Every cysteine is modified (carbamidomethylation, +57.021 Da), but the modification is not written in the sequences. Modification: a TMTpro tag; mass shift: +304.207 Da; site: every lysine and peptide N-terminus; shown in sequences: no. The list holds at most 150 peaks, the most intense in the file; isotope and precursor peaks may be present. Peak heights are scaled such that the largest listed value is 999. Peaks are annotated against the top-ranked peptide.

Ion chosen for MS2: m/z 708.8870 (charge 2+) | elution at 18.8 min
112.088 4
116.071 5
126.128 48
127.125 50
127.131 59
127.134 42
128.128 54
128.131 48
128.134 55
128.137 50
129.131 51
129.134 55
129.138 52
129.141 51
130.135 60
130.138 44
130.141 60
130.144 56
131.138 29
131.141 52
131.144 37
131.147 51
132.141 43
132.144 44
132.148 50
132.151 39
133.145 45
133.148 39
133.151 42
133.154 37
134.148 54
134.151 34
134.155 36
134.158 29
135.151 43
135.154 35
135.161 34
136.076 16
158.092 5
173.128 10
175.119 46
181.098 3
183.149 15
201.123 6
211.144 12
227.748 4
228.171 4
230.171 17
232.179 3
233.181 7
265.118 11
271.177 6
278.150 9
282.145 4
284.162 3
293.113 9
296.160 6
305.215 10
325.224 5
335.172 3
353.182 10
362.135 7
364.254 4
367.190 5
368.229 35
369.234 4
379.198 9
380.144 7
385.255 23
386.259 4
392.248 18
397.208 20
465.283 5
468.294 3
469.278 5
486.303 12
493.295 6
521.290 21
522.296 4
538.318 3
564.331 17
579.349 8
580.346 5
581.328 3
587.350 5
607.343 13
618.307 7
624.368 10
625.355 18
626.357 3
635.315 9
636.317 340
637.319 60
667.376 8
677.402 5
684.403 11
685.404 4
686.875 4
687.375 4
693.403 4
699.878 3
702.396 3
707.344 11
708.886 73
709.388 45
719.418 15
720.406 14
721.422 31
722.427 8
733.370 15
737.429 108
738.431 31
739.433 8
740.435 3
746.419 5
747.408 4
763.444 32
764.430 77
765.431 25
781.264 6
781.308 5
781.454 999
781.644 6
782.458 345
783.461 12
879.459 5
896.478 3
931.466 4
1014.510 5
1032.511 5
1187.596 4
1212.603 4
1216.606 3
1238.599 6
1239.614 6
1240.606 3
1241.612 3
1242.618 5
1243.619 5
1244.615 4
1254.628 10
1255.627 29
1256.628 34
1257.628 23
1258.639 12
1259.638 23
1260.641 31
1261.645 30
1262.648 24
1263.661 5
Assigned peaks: 175.119 [y1]; 385.255 [y3]; 486.303 [y4]; 587.350 [y5]; 684.403 [y6]; 781.454 [y7]; 896.478 [y8]; 392.248 [b1]; 521.290 [b2]; 636.317 [b3]; 733.370 [b4]; 931.466 [b6]; 1032.511 [b7]; 158.092 [y1-NH3]; 271.177 [y2-NH3]; 368.229 [y3-NH3]; 468.294 [y4-H2O]; 469.278 [y4-NH3]; 667.376 [y6-NH3]; 763.444 [y7-H2O]; 764.430 [y7-NH3]; 879.459 [y8-NH3]; 618.307 [b3-H2O]; 1014.510 [b7-H2O]; 364.254 [a1]; 493.295 [a2]; 699.878 [prec-H2O++]; 708.886 [prec++]; 183.149 [internal PI-CO]; 211.144 [internal PI]; 278.150 [internal PPT-H2O]; 296.160 [internal PPT]; 397.208 [internal PPTT]; 607.343 [internal PPTTPI]; 112.088 [immonium R-NH3]; 305.215 [whole tag]; 126.128 [reporter]; 127.125 [reporter]; 127.131 [reporter]; 127.134 [reporter]; 128.128 [reporter]; 128.131 [reporter]; 128.134 [reporter]; 128.137 [reporter]; 129.131 [reporter]; 129.134 [reporter]; 129.138 [reporter]; 129.141 [reporter]; 130.135 [reporter]; 130.138 [reporter]; 130.141 [reporter]; 130.144 [reporter]; 131.138 [reporter]; 131.141 [reporter]; 131.144 [reporter]; 131.147 [reporter]; 132.141 [reporter]; 132.144 [reporter]; 132.148 [reporter]; 132.151 [reporter]; 133.145 [reporter]; 133.148 [reporter]; 133.151 [reporter]; 133.154 [reporter]; 134.148 [reporter]; 134.151 [reporter]; 134.155 [reporter]; 134.158 [reporter]; 135.151 [reporter]; 135.154 [reporter]; 135.161 [reporter]; 369.234 [y3-NH3 M+1]; 386.259 [y3 M+1]; 522.296 [b2 M+1]; 637.319 [b3 M+1]; 685.404 [y6 M+1]; 709.388 [prec++ M+1]; 765.431 [y7-NH3 M+1]; 782.458 [y7 M+1]; 783.461 [y7 M+2]
Best match: SEDPPTTPIR 0.99
Calculated monoisotopic mass: 1415.7581 Da
Intensity explained: 84%
Bonds covered: 8 of 9
Protein: TP53-binding protein 1 (TP53BP1, Q12888)
Protein positions: 1050-1059
Observed mass: 1415.759 Da
Residues the ladder does not order: P8-I9

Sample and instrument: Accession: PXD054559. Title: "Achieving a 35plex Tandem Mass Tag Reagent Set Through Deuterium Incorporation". Source organism: Homo sapiens. Sample conditions: material: cells. The protease used was trypsin. Peptide fragmentation: HCD.